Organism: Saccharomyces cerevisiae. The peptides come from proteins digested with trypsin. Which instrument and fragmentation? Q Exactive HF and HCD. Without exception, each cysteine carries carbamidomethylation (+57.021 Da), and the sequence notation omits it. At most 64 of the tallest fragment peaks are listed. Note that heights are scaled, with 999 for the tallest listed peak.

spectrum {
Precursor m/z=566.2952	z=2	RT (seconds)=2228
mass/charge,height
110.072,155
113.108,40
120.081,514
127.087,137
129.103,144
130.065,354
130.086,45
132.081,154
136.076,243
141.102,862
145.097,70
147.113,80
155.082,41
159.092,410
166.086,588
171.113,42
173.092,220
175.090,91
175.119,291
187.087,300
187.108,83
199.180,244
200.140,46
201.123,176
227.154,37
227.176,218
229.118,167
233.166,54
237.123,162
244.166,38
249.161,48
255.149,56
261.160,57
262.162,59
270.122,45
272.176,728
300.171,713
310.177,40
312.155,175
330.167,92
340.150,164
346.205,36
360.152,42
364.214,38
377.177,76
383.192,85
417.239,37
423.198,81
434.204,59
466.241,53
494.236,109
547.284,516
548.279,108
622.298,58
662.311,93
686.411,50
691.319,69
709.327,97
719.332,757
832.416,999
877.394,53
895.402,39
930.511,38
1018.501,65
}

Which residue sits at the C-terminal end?
Residue: arginine (R).

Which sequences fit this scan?
LWIGDGLSDR, 99%

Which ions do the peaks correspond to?
W immonium	159.092
y1	175.119
a2	272.176
b2	300.171
y3-NH3	360.152
y3	377.177
y5	547.284
y6	662.311
y7	719.332
y8	832.416
y9	1018.501

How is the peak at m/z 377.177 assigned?
The signal at m/z 377.177 corresponds to y3, namely the last 3 residues (SDR), charge 1+.

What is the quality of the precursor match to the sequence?
From the calculated m/z, 566.2933, an error of +3.4 ppm follows.

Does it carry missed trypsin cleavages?
None were missed.

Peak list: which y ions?
y1, y3, y5, y6, y7, y8 and y9.